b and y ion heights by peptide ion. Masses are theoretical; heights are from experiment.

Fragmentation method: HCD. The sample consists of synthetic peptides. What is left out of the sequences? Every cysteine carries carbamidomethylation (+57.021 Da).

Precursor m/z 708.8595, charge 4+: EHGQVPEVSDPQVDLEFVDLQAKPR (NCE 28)
175.119  0.028 "y1"
267.109  0.086 "b2"
272.172  0.198 "y2"
324.130  0.020 "b3"
324.659  0.066 "b6²⁺"
356.727  0.045 "y6²⁺"
389.180  0.104 "b7²⁺"
400.267  0.063 "y3"
414.240  0.016 "y7²⁺"
438.714  0.119 "b8²⁺"
452.189  0.181 "b4"
463.775  0.028 "y8²⁺"
471.304  0.110 "y4"
482.230  0.043 "b9²⁺"
537.309  0.059 "y9²⁺"
539.744  0.021 "b10²⁺"
551.257  0.929 "b5"
585.653  0.897 "y15³⁺"
588.270  0.015 "b11²⁺"
599.362  0.114 "y5"
601.830  0.089 "y10²⁺"
623.995  0.054 "y16³⁺"
648.310  0.031 "b6"
652.299  0.020 "b12²⁺"
658.372  0.076 "y11²⁺"
712.446  0.125 "y6"
715.886  0.303 "y12²⁺"
759.347  0.093 "b14²⁺"
761.394  0.082 "y20³⁺"
765.420  0.332 "y13²⁺"
777.353  0.521 "b7"
827.473  0.169 "y7"
829.449  0.170 "y14²⁺"
876.421  0.148 "b8"
877.975  1.000 "y15²⁺"
926.542  0.092 "y8"
935.489  0.127 "y16²⁺"
963.453  0.040 "b9"
979.005  0.268 "y17²⁺"
1028.539  0.084 "y18²⁺"
1073.610  0.113 "y9"
1078.480  0.160 "b10"
1093.060  0.020 "y19²⁺"
1141.587  0.015 "y20²⁺"
1202.653  0.078 "y10"
1315.737  0.044 "y11"
1430.764  0.075 "y12"
1529.832  0.030 "y13"

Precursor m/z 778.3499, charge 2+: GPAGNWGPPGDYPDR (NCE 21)
155.081  0.066 "b2"
175.119  0.144 "y1"
226.119  0.105 "b3"
283.140  0.073 "b4"
290.146  0.024 "y2"
387.199  0.336 "y3"
397.183  0.189 "b5"
458.712  0.139 "y8²⁺"
550.262  0.665 "y4"
580.262  0.040 "y10²⁺"
583.262  0.265 "b6"
637.283  0.025 "y11²⁺"
640.284  0.201 "b7"
665.289  0.029 "y5"
665.794  0.075 "y12²⁺"
722.310  0.042 "y6"
737.337  0.044 "b8"
749.839  0.047 "y14²⁺"
819.363  0.127 "y7"
834.389  0.034 "b9"
916.416  0.938 "y8"
973.437  1.000 "y9"
1006.438  0.353 "b11"
1159.517  0.329 "y10"
1169.501  0.120 "b12"
1273.560  0.078 "y11"
1330.581  0.065 "y12"
1381.581  0.086 "b14"
1401.618  0.050 "y13"

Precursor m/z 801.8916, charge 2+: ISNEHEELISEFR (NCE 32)
175.119  0.174 "y1"
201.123  0.052 "b2"
315.166  0.058 "b3"
322.187  0.482 "y2"
444.209  0.048 "b4"
451.230  0.057 "y3"
538.262  0.396 "y4"
580.291  0.501 "y9²⁺"
581.268  0.164 "b5"
644.812  0.059 "y10²⁺"
651.346  0.310 "y5"
701.833  0.203 "y11²⁺"
710.310  0.146 "b6"
745.350  0.490 "y12²⁺"
764.430  0.360 "y6"
839.353  0.216 "b7"
893.473  0.662 "y7"
952.437  0.197 "b8"
1022.515  1.000 "y8"
1065.521  0.078 "b9"
1152.553  0.024 "b10"
1159.574  0.569 "y9"
1281.596  0.021 "b11"
1288.617  0.124 "y10"
1402.660  0.075 "y11"
1428.664  0.017 "b12"
1489.692  0.046 "y12"

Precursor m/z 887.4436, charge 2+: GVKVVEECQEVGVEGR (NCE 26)
175.119  0.151 "y1"
232.140  0.287 "y2"
285.192  0.181 "b3"
361.183  0.281 "y3"
384.261  1.000 "b4"
460.251  0.038 "y4"
483.329  0.511 "b5"
517.273  0.579 "y5"
612.372  0.316 "b6"
616.341  0.280 "y6"
741.414  0.199 "b7"
745.384  0.237 "y7"
809.399  0.652 "y14²⁺"
873.442  0.179 "y8"
901.445  0.135 "b8"
1029.503  0.080 "b9"
1033.473  0.422 "y9"
1158.546  0.165 "b10"
1162.516  0.483 "y10"
1257.614  0.194 "b11"
1291.558  0.820 "y11"
1390.627  0.798 "y12"
1413.704  0.097 "b13"
1489.695  0.293 "y13"
1542.747  0.049 "b14"

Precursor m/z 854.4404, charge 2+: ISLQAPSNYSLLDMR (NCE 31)
175.119  0.069 "y1"
201.123  0.112 "b2"
306.159  0.175 "y2"
421.186  0.024 "y3"
442.266  0.050 "b4"
513.303  0.057 "b5"
534.270  0.017 "y4"
598.292  0.093 "y10²⁺"
633.811  0.024 "y11²⁺"
734.387  0.078 "y6"
897.450  0.079 "y7"
1011.493  0.043 "y8"
1098.525  0.062 "y9"
1195.578  1.000 "y10"
1266.615  0.305 "y11"
1394.673  0.040 "y12"
1594.789  0.014 "y14"